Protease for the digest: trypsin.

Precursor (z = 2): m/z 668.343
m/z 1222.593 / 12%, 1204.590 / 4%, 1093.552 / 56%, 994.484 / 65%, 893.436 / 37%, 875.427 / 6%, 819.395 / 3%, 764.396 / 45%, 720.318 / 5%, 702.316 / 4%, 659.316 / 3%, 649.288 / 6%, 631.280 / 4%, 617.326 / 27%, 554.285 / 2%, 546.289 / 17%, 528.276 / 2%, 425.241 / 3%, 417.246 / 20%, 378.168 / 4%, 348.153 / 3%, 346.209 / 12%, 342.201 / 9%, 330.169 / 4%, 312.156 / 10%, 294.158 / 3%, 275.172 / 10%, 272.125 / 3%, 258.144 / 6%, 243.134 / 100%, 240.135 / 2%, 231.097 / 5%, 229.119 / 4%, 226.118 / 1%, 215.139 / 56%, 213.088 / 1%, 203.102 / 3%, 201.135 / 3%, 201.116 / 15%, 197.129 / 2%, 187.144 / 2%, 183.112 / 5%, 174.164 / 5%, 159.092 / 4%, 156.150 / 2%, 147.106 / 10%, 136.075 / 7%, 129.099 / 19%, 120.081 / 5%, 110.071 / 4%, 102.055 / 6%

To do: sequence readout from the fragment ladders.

With a charge of 2+, the precursor at m/z 668.343 amounts to 1334.671 Da as a neutral molecule.

y ladder as read from the C-terminus, with water plus a proton (19.018) as the base:
y2 275.172: +256.154 = possibly K + Q (order not shown)
y3 346.209: +71.037 = A
y4 417.246: +71.037 = A
y5 546.289: +129.043 = E
y6 617.326: +71.037 = A
y7 764.396: +147.070 = F
y8 893.436: +129.040 = E
y9 994.484: +101.048 = T
y10 1093.552: +99.068 = V
y11 1222.593: +129.041 = E
Taking the last y ion from MH+ leaves 113.09 = L/I

For the b series, read from the N-terminus and start from a proton (1.007):
b2 243.134: +242.127 = possibly E + L/I, or K + N (order not shown)
b3 342.201: +99.067 = V

These singly charged ions give only part of the sequence: LEVTEFAEAA{256.154}. Each L may be isoleucine.

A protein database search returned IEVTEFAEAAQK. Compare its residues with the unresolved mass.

Gap 256.154 -> QK (256.154)
The peptide's calculated mass is 1334.672 Da.

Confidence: secure, 99%
Annotation:
m/z 102.055: immonium E
m/z 120.081: immonium F
m/z 203.102: int(TE-CO)
m/z 213.088: int(TE-H2O)
m/z 215.139: a2
m/z 229.119: int(EV)
m/z 231.097: int(TE)
m/z 243.134: b2
m/z 258.144: y2-NH3
m/z 272.125: int(AEA)
m/z 275.172: y2
m/z 312.156: int(EVT-H2O)
m/z 330.169: int(EVT)
m/z 342.201: b3
m/z 346.209: y3
m/z 378.168: int(TEF)
m/z 417.246: y4
m/z 425.241: b4-H2O
m/z 528.276: y5-H2O
m/z 546.289: y5
m/z 554.285: b5-H2O
m/z 617.326: y6
m/z 764.396: y7
m/z 875.427: y8-H2O
m/z 893.436: y8
m/z 994.484: y9
m/z 1093.552: y10
m/z 1204.590: y11-H2O
m/z 1222.593: y11